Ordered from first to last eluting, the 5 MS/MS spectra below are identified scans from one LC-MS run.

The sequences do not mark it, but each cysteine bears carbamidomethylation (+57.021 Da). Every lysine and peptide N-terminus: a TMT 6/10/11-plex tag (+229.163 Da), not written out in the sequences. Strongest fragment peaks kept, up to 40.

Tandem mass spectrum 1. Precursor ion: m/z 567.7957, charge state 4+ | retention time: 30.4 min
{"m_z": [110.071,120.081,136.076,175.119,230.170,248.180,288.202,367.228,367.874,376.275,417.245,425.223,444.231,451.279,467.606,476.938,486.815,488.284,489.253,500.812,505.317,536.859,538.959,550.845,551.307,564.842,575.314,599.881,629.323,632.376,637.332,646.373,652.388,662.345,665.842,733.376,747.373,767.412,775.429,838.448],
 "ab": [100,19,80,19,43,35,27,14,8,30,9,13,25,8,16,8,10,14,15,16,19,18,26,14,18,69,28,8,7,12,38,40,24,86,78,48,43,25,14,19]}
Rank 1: HFDKDGN(deam)GYISSAELR
Chance of being right: 95%
Ions assigned:
imm H 110.07
imm F 120.08
imm Y 136.08
y1 175.12
whole tag 230.17
y2 288.20
b1 367.23
b5+++ 367.87
y3 417.25
b7+++ 425.22
b8+++ 444.23
y4 488.28
y9-H2O++ 489.25
b5++ 551.31
y5 575.31
b3 629.32
b7++ 637.33
y6 662.35
b8++ 665.84
b9++ 747.37
y7 775.43

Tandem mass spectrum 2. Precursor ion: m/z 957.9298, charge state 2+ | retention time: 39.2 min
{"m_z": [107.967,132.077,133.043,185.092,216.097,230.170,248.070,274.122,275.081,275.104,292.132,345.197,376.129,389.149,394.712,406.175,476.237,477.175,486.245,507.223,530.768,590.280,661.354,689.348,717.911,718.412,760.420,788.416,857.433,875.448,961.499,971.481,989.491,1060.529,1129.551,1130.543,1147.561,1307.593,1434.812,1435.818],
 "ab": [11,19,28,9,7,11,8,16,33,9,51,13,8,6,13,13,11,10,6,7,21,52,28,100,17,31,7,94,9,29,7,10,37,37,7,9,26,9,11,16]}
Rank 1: DMNVVSNASCTTNCL
Chance of being right: 99%
Ions assigned:
imm C(cam) 133.04
internal TN 216.10
whole tag 230.17
internal SC 248.07
y2-H2O 274.12
internal NC 275.08
y2 292.13
b1 345.20
internal TNC 376.13
y3-NH3 389.15
y3 406.18
b2 476.24
internal CTTN 477.18
y4 507.22
b3 590.28
a4 661.35
b4 689.35
a5 760.42
b5 788.42
b6-H2O 857.43
b6 875.45
a7 961.50
b7-H2O 971.48
b7 989.49
b8 1060.53
b9-H2O 1129.55
b9-NH3 1130.54
b9 1147.56
b10 1307.59

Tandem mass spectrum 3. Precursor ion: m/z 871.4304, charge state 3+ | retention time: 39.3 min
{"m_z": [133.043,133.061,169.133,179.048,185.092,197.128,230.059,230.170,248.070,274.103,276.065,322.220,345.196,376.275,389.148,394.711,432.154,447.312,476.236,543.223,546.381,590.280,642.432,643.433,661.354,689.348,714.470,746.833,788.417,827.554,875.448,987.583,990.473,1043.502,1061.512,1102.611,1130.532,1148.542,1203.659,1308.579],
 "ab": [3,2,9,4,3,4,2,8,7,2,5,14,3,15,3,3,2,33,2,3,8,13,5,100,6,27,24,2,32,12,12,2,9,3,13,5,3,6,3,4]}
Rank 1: DMNVVSN(deam)ASCTTN(deam)CLAPVAK
Chance of being right: 99%
Ions assigned:
imm C(cam) 133.04
internal PV-CO 169.13
internal PV 197.13
internal SC-H2O 230.06
whole tag 230.17
internal SC 248.07
internal SN(deam)A 274.10
internal N(deam)C 276.07
y4++ 322.22
b1 345.20
y1 376.28
internal N(deam)CL 389.15
y2 447.31
b2 476.24
y3 546.38
b3 590.28
y4 643.43
a4 661.35
b4 689.35
y5 714.47
b5 788.42
y6 827.55
b6 875.45
y7 987.58
b7 990.47
b8-H2O 1043.50
b8 1061.51
y8 1102.61
b9-H2O 1130.53
b9 1148.54
y9 1203.66
b10 1308.58

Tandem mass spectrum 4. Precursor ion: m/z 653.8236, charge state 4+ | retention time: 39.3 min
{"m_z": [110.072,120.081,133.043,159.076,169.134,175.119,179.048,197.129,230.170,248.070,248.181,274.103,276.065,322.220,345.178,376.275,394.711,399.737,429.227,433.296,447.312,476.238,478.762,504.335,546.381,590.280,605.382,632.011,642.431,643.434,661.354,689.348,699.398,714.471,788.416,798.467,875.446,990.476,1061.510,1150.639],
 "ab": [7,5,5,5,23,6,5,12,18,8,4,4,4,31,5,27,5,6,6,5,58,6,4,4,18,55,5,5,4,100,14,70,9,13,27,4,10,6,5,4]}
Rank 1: DMNVVSN(deam)ASCTTN(deam)CLAPVAK
Chance of being right: 95%
Ions assigned:
imm C(cam) 133.04
internal AS 159.08
internal PV-CO 169.13
internal PV 197.13
whole tag 230.17
internal SC 248.07
internal SN(deam)A 274.10
internal N(deam)C 276.07
y4++ 322.22
y1 376.28
y2 447.31
b2 476.24
y3 546.38
b3 590.28
y4 643.43
a4 661.35
b4 689.35
y5 714.47
b5 788.42
b6 875.45
b7 990.48
b8 1061.51

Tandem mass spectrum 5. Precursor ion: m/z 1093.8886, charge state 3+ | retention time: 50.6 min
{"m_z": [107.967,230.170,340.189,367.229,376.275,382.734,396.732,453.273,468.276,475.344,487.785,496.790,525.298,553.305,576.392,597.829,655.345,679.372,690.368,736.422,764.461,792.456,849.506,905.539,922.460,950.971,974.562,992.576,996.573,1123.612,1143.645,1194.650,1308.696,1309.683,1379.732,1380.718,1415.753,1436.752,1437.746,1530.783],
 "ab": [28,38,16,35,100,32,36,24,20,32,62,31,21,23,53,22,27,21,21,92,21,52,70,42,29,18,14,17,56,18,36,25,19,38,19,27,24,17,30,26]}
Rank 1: HTGPGILSMANAGPN(deam)TN(deam)GSQFFLCTVK
Chance of being right: 85%
Ions assigned:
whole tag 230.17
b5++ 340.19
b1 367.23
y1 376.28
b6++ 396.73
b7++ 453.27
b2 468.28
y2 475.34
b8-H2O++ 487.79
b8++ 496.79
b3 525.30
b9-H2O++ 553.31
y3 576.39
b10++ 597.83
b5 679.37
b12++ 690.37
y4 736.42
a6 764.46
b6 792.46
y5 849.51
b7 905.54
y14++ 922.46
y15++ 950.97
b8-H2O 974.56
b8 992.58
y6 996.57
b9 1123.61
y7 1143.65
b10 1194.65
b11 1308.70
b12 1379.73
y10 1415.75
b13 1436.75
y11 1530.78

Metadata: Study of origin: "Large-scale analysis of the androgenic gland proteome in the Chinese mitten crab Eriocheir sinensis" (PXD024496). The sample was prepared from Eriocheir sinensis. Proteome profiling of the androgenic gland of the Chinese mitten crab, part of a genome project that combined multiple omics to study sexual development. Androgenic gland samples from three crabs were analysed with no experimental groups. Androgenic glands ground in liquid nitrogen, sonicated in lysis buffer, proteins digested; peptides likely fractionated and analysed by LC-MS/MS on a Q Exactive HF. The sample: material: androgenic gland. Proteolysis was carried out with trypsin. The instrument was Q Exactive HF, and the fragmentation method was HCD.